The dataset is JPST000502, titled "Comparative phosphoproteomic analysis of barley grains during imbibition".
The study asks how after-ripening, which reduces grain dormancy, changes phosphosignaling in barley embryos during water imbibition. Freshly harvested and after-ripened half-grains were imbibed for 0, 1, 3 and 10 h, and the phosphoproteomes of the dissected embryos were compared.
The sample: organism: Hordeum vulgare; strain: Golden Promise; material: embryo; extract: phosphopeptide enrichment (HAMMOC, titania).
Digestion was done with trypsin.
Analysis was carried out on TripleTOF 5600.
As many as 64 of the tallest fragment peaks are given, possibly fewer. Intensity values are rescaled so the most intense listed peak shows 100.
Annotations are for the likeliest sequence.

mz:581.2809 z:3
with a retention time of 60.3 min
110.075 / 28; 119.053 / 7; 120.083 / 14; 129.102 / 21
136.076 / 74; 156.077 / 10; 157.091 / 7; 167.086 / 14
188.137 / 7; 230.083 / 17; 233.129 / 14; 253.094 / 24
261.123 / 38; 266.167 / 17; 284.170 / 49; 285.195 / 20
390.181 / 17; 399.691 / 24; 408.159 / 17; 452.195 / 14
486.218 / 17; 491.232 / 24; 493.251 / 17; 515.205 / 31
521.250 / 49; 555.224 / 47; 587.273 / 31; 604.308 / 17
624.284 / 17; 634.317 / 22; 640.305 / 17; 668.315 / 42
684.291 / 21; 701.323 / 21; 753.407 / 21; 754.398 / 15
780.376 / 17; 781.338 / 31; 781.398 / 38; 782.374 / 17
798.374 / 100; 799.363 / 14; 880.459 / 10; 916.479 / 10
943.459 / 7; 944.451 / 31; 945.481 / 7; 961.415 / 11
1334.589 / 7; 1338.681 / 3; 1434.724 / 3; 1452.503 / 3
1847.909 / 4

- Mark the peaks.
  120.083 [imm(F)]; 129.102 [y1-18]; 136.076 [imm(Y)]; 233.129 [int PY-28]; 253.094 [int DH]; 261.123 [int PY]; 284.170 [y2]; 390.181 [b3-18]; 399.691 [y7^2+]; 408.159 [int PYM[Oxidation]]; 491.232 [b4-64]; 555.224 [b4]; 587.273 [y5]; 668.315 [b5]; 684.291 [y6-17]; 701.323 [y6]; 780.376 [y7-18]; 781.338 [y7-17]; 781.398 [b6]; 798.374 [y7]; 880.459 [b7-64]; 944.451 [b7]

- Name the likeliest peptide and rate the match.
  FPYM[Oxidation]LLYPNTSDHK (98%)

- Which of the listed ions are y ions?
  y2, y5, y6 and y7.

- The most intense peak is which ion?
  m/z 798.374: y7, the last 7 residues (PNTSDHK), charge 1+.

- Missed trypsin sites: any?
  None.

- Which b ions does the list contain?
  b4, b5, b6 and b7.